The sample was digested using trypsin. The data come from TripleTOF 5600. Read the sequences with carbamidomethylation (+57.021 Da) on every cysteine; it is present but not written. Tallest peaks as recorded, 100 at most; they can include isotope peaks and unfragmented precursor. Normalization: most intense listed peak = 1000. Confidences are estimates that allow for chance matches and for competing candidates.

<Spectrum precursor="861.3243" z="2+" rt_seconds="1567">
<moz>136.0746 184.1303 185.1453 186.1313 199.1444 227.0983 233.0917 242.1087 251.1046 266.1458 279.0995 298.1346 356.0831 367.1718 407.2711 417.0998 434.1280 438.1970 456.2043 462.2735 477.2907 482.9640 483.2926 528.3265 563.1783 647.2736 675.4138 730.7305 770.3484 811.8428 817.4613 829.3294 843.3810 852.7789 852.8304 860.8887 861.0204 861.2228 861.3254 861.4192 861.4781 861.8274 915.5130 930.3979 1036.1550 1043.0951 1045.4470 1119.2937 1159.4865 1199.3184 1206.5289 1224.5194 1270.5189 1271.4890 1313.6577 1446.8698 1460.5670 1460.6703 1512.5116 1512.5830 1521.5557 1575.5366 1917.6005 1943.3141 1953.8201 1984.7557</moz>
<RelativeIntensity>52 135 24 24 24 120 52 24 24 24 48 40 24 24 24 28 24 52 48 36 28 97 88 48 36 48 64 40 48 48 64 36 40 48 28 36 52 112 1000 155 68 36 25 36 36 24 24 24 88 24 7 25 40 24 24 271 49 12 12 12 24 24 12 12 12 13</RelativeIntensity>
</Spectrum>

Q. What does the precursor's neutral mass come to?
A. Evaluating 2 × (m/z − 1.00728) gives 1720.634 Da.

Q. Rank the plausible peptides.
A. {"M(+15.99)NGDENDSCM(+15.99)EFLK": 0.99}

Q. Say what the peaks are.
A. 407.2711: y3; 843.3810: y6; 930.3979: y7; 1045.4470: y8; 1159.4865: y9; 1460.5670: y12; 434.1280: b4; 563.1783: b5; 1575.5366: b13; 1224.5194: y10-CH4SO; 1270.5189: y10-H2O; 1271.4890: y10-NH3; 417.0998: b4-NH3; 829.3294: precursor-CH4SO 2+; 852.8304: precursor-NH3 2+; 861.3254: precursor 2+; 861.8274: precursor 2+ isotope

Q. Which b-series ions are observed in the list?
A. b4, b5 and b13.

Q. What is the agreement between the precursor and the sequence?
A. Error -2.2 ppm vs. calculated m/z 861.3262.

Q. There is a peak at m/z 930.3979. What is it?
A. m/z 930.3979 represents y7, namely the last 7 residues (SCMEFLK), charge 1+.

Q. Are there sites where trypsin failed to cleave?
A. Zero missed sites.